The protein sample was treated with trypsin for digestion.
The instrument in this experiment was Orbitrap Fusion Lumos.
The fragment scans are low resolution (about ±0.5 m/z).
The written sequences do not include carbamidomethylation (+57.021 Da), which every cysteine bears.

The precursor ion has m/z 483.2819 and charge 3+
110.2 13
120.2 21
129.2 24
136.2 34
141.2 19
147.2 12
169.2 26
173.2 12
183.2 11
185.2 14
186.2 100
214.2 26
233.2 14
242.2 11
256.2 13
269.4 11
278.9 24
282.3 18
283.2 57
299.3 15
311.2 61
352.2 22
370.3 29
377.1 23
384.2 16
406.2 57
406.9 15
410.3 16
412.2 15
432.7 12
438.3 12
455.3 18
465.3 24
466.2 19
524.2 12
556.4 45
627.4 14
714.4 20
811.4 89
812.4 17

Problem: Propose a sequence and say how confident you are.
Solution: NVYFIPSAPALKK
Assignment confidence: high

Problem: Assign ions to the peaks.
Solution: 147.2 = y1, 556.4 = y5, 278.9 = y5^2, 627.4 = y6, 714.4 = y7, 811.4 = y8, 406.2 = y8^2, 214.2 = b2, 377.1 = b3, 524.2 = b4, 370.3 = y3-H2O, 186.2 = a2, 136.2 = imm(Y), 812.4 = y8 iso1

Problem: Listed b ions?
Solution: b2, b3 and b4.

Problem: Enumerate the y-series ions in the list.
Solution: y1, y5, y6, y7 and y8.

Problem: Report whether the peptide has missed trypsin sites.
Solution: Total missed: 1 (after K12).